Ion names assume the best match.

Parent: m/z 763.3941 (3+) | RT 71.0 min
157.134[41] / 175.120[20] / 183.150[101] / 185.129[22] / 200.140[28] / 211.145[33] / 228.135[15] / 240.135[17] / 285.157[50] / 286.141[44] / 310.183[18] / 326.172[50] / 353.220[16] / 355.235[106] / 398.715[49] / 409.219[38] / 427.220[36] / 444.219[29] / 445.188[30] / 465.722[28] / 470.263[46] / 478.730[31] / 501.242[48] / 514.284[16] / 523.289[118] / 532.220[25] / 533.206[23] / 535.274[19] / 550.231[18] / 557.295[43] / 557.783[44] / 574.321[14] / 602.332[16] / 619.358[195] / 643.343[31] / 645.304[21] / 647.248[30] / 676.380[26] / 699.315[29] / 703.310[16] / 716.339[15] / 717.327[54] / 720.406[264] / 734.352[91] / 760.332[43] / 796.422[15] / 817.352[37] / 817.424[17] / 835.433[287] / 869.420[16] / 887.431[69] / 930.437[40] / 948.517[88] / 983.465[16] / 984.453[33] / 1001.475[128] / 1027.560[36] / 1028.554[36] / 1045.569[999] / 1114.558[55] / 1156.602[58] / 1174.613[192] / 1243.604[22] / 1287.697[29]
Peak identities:
ion	m/z
a2	157.134
y1	175.120
int PI-CO	183.150
b2	185.129
int NI-CO	200.140
int PI	211.145
int NI	228.135
int K[Acetyl]N	285.157
int K[Acetyl]D	286.141
y5 2+	310.183
int PID	326.172
b3	355.235
y3	409.219
int PIDT	427.220
b7 2+	444.219
int C[Carbamidomethyl]K[Acetyl]N	445.188
b4	470.263
b8 2+	501.242
y9-H2O 2+	514.284
y9 2+	523.289
int SC[Carbamidomethyl]K[Acetyl]N	532.220
int K[Acetyl]DSC[Carbamidomethyl]	533.206
b5	557.295
b9 2+	557.783
y5-NH3	602.332
y5	619.358
b6-H2O	699.315
b6	717.327
y6	720.406
y7-H2O	817.424
y7	835.433
b7-H2O	869.420
b7	887.431
y8	948.517
b8-H2O	983.465
b8-NH3	984.453
b8	1001.475
y9-H2O	1027.560
y9-H2O 13C	1028.554
y9	1045.569
b9	1114.558
y10-H2O	1156.602
y10	1174.613
b10	1243.604
y11	1287.697
Assignment: ALK[Acetyl]DSC[Carbamidomethyl]K[Acetyl]NIEPIDTPISFR [0.85]; else something unlisted [0.15]
Monoisotopic mass: 2287.1518 Da; Mass error: +3.8 ppm; Cleavages seen: 15 of 18; Protein: Coatomer subunit beta (SEC26, P41810); Protein's organism: Saccharomyces cerevisiae; Precursor neutral mass: 2287.160 Da

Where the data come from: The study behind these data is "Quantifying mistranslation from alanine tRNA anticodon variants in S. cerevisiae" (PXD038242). The sample was taken from Saccharomyces cerevisiae. Sample conditions: material: cells; medium: medium lacking leucine and uracil. Enzymatic digestion was performed using trypsin. Instrument = Orbitrap Eclipse; fragmentation = HCD.